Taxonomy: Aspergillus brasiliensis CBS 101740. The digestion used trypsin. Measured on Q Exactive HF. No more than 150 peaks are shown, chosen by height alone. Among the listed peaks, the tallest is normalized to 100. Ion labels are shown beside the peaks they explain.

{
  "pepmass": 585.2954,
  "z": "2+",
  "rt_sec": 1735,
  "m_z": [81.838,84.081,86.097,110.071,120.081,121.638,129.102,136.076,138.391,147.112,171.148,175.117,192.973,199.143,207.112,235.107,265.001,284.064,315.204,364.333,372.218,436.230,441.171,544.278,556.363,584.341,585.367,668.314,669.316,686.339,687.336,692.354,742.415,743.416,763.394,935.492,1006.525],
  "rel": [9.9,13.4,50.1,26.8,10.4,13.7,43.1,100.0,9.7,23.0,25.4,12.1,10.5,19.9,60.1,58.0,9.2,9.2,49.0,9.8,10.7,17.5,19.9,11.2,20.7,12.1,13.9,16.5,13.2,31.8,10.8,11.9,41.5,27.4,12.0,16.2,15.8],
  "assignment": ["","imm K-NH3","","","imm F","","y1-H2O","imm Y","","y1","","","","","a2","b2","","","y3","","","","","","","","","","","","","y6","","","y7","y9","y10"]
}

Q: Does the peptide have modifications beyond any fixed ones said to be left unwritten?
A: Nope.

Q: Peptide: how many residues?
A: Length: 11 residues.

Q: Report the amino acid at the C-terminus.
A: K, lysine.

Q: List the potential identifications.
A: YAATATFEPAK
Confidence: almost certain

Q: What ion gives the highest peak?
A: The ion at m/z 136.076 is imm Y, corresponding to the immonium ion of tyrosine.

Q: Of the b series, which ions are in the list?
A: b2.

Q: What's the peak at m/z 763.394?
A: The ion y7 gives the peak at m/z 763.394; it corresponds to the last 7 residues (ATFEPAK), charge 1+.